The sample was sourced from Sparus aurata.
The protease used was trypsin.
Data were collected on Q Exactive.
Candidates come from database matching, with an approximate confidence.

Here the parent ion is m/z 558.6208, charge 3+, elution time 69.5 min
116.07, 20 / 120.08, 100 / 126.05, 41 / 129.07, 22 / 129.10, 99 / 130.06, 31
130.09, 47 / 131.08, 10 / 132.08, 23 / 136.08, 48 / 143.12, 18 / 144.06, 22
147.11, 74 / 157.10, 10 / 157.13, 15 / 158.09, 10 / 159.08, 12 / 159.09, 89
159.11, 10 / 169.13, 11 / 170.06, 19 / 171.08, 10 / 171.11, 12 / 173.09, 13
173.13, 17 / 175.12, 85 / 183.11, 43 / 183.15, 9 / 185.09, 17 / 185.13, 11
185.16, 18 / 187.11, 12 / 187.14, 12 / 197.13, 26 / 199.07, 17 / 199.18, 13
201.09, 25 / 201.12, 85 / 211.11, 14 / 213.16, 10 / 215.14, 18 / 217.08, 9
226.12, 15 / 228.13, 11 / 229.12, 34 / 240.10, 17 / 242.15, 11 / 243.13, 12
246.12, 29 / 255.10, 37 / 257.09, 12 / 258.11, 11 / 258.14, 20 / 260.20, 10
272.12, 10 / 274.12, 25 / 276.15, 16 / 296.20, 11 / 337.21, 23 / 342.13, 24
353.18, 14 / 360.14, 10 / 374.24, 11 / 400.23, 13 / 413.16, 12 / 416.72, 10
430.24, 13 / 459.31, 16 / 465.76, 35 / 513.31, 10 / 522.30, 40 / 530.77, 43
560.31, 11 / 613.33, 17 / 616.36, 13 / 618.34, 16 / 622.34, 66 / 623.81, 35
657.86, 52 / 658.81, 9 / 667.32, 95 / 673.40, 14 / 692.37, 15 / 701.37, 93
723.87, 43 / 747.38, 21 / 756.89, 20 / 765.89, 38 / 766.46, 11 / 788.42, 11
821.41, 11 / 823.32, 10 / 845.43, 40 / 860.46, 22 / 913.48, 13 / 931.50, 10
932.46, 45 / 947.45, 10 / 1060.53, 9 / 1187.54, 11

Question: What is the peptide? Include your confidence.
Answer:
1. (ac)-TESAEAIAADVDRKR (prob. 99%)

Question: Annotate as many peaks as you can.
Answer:
- 701.37: y13^2+
- 175.12: y1
- 622.34: y11^2+
- 657.86: y12^2+
- 522.30: y9^2+
- 765.89: y14^2+
- 255.10: b2-H2O
- 465.76: y8^2+
- 342.13: b3-H2O
- 337.21: y5^2+
- 144.06: b1
- 116.07: a1
- 756.89: y14-H2O^2+
- 613.33: y11-H2O^2+
- 459.31: y3
- 692.37: y13-H2O^2+
- 673.40: y5
- 913.48: y8-NH3
- 430.24: y7^2+
- 400.23: int(DRK)
- 413.16: b4-H2O
- 258.11: int(AAD)
- 360.14: b3
- 158.09: y1-NH3
- 272.12: int(AEA)